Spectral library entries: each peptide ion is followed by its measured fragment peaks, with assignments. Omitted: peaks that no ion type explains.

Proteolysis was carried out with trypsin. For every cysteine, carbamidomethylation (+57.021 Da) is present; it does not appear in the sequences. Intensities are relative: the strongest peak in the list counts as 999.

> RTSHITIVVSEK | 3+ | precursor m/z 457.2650
pico 809.4626 intens. 35 b7, pico 791.4539 intens. 192 b7-H2O, pico 775.4564 intens. 127 y7, pico 696.3810 intens. 272 b6, pico 678.3691 intens. 431 b6-H2O, pico 674.4096 intens. 25 y6
pico 561.3273 intens. 114 y5, pico 482.2467 intens. 999 b4, pico 464.2355 intens. 29 b4-H2O, pico 462.2546 intens. 181 y4, pico 454.7676 intens. 19 b8^2, pico 454.2531 intens. 302 a4
pico 363.1887 intens. 266 y3, pico 345.1851 intens. 107 b3, pico 314.2071 intens. 106 TIV internal, pico 298.1719 intens. 61 b5^2, pico 276.1561 intens. 57 y2, pico 258.1464 intens. 54 y2-H2O
pico 241.6269 intens. 157 b4^2, pico 217.0829 intens. 31 SE internal, pico 215.1390 intens. 165 IT internal, pico 199.1444 intens. 20 VV internal, pico 187.1442 intens. 140 IT-CO internal, pico 147.1128 intens. 185 y1
pico 130.0865 intens. 158 y1-NH3, pico 129.1023 intens. 199 y1-H2O, pico 110.0717 intens. 156 imm H, pico 102.0555 intens. 32 imm E
Match probability: 0.99